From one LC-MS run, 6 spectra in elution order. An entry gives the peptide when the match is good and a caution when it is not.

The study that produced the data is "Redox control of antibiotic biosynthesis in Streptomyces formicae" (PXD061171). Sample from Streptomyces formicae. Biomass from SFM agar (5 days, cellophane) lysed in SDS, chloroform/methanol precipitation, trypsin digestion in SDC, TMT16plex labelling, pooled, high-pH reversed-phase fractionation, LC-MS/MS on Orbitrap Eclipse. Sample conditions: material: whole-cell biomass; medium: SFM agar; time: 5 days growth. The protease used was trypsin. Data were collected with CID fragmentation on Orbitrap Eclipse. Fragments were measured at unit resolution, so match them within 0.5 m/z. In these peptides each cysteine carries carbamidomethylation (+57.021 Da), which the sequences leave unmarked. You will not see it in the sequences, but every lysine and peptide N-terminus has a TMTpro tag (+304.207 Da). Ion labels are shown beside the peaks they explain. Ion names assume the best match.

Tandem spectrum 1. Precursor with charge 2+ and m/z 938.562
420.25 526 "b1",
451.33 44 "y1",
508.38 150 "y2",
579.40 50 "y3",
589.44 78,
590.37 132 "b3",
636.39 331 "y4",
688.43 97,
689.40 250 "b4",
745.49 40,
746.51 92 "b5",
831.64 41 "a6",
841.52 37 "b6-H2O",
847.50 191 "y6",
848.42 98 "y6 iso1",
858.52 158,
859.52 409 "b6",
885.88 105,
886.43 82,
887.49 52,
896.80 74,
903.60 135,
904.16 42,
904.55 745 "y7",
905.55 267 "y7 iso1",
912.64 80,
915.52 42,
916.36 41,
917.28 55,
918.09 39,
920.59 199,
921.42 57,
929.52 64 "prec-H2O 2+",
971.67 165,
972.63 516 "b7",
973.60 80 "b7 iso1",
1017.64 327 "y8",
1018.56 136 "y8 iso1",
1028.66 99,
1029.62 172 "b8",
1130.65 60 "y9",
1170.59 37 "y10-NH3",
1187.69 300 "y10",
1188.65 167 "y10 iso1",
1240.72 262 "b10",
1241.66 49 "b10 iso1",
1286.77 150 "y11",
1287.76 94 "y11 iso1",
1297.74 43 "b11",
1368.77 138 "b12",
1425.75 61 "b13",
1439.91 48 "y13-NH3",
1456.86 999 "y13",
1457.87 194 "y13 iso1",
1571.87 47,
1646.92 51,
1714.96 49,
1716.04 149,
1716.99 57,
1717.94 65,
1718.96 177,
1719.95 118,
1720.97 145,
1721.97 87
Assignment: N[Deamidated]GIVGIIGPNGAGK [98%]
Explained intensity: 74% | Bonds covered: 11 of 13 | Protein: Energy-dependent translational throttle protein EttA (ettA, A0A291Q8M3) | Order not shown by the fragments: G2-I3, P9-N10

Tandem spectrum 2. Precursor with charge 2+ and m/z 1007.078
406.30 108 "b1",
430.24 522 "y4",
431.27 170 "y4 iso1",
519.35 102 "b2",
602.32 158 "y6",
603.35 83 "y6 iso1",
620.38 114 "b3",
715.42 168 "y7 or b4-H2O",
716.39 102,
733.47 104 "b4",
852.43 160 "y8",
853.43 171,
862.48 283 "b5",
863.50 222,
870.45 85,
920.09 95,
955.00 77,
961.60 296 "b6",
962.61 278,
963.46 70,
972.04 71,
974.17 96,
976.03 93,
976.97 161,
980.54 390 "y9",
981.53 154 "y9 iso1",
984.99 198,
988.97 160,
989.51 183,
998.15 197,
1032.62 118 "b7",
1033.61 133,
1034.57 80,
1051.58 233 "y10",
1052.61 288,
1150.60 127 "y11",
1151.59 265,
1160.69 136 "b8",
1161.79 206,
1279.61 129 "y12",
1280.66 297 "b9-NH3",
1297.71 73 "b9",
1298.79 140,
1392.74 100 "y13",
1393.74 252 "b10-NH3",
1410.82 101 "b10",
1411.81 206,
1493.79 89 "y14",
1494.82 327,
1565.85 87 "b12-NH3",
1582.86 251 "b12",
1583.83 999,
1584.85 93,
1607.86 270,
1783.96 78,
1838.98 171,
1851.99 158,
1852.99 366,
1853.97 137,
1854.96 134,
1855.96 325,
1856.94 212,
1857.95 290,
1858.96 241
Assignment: TLTLEVAQHLGDGVVR isolated at M+1 [99%]
Explained intensity: 39% | Bonds covered: 11 of 15 | Protein: ATP synthase subunit beta (atpD, A0A291QFM2) | Order not shown by the fragments: G11-D12, G13-R16

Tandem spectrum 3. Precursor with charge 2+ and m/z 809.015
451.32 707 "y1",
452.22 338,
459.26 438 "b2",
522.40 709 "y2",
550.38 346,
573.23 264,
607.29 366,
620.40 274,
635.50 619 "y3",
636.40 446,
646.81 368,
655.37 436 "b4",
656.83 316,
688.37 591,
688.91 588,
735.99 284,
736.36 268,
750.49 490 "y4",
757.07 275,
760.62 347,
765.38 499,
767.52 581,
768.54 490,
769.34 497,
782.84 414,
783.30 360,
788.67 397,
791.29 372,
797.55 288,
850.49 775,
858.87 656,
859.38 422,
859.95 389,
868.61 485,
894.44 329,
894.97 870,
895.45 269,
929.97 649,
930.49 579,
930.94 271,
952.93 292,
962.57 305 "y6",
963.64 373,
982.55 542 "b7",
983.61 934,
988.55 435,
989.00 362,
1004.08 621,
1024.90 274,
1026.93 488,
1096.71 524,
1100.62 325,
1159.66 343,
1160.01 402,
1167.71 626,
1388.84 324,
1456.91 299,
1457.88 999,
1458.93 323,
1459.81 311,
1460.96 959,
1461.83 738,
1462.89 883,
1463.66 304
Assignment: PGPVLVDIAK [90%]
Explained intensity: 14% | Bonds covered: 6 of 9 | Order not shown by the fragments: P1-G2, P3-V4, L5-V6

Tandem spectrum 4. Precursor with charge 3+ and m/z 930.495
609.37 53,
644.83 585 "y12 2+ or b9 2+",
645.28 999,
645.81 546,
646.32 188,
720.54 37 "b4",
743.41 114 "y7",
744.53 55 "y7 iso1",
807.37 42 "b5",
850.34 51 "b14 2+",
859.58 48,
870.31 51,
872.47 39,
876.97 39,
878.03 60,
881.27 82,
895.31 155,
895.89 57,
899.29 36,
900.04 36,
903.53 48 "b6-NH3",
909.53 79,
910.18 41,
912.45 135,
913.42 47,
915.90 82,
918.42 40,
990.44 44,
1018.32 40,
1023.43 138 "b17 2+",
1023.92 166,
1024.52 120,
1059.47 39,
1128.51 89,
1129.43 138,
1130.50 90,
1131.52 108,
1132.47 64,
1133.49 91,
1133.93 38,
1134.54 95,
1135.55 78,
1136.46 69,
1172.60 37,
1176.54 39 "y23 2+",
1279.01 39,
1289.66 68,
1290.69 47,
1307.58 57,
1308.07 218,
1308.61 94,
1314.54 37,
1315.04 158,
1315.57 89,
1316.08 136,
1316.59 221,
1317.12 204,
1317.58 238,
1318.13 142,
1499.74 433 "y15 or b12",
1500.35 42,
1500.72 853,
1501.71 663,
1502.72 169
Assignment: MANVSLRPDPGGLSTEDLIAGVDR isolated at M+2 [30%]

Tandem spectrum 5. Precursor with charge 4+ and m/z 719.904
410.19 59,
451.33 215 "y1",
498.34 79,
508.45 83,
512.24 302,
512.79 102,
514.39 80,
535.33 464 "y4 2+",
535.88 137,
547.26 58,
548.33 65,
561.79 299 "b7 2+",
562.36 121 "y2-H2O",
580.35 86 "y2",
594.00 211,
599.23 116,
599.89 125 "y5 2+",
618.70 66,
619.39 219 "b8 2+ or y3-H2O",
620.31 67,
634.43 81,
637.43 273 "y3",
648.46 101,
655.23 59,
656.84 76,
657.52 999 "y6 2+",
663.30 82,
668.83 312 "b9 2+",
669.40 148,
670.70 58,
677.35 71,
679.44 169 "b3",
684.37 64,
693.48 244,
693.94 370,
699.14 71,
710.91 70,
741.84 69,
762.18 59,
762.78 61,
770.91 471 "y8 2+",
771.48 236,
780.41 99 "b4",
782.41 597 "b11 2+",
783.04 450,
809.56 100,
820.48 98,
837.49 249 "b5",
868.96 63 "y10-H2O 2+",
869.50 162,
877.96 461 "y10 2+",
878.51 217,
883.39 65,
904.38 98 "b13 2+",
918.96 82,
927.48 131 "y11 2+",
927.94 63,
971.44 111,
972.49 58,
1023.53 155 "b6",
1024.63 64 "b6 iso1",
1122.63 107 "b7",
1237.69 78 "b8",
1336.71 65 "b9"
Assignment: NLFTGWVDVNLN[Deamidated]EKGEK [70%] or NLFTGWVDVN[Deamidated]LNEKGEK [25%]
Too few site-determining ions to place the modification firmly.
Protein: 2,3-bisphosphoglycerate-dependent phosphoglycerate mutase (gpmA, A0A291QBC2)

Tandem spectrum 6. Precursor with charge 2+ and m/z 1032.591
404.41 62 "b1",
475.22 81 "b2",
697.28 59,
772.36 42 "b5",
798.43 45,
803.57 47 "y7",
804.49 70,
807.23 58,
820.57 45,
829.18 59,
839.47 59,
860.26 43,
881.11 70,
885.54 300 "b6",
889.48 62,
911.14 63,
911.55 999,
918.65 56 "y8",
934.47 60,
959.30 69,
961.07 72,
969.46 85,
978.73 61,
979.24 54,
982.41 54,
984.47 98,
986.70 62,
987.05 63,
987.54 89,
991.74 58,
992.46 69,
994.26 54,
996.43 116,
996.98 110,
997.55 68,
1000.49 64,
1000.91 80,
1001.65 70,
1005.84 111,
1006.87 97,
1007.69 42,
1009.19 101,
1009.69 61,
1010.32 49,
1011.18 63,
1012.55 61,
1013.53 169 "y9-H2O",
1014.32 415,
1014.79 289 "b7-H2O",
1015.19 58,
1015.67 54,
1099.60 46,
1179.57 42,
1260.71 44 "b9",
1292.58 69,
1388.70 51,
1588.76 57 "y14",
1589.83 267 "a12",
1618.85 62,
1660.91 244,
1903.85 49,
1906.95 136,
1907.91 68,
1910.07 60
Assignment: VAPSIIFIDEIDTIGR isolated at M+1 [65%]